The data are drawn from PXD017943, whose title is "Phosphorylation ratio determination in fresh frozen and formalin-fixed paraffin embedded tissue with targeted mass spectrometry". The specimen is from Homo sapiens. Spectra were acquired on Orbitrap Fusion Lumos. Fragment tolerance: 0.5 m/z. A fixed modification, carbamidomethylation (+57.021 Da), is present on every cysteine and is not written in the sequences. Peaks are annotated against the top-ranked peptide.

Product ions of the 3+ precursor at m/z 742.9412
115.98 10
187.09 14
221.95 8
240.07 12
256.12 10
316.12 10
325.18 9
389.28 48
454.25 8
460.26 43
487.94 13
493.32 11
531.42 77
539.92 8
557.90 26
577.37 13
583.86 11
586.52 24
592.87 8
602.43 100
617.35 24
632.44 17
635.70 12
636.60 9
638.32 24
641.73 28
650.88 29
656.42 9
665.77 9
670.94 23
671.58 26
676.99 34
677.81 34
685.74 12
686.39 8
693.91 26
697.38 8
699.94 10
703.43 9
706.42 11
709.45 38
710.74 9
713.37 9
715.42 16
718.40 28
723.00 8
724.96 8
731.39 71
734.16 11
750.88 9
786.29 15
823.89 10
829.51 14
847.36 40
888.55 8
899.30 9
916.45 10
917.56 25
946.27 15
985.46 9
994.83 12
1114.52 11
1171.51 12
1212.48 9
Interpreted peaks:
389.28 y5
460.26 y6 +A
531.42 y7 +A
602.43 y8 +A
731.39 y9 +E
917.56 y11 +GE
617.35 b5
718.40 b6 +T
847.36 b7 +E
706.42 y15-H3PO4++
829.51 b7-H2O
916.45 b8-H3PO4
1212.48 b10-H3PO4
699.94 b12-H3PO4++
710.74 p-H3PO4+++
Top hit: SDREETES(ph)S(ph)EGEEAAAGGGAK
Conf.: confident
Mods: phosphorylation on S8 and phosphorylation on S9 | Chemical formula: C79H129N25O46P2 | Bond coverage: 9 of 20 | Protein: Ceramide synthase 2 (CERS2, Q96G23) | Position in protein: 341-361 | Taxon: Homo sapiens | Observed mass: 2225.802 Da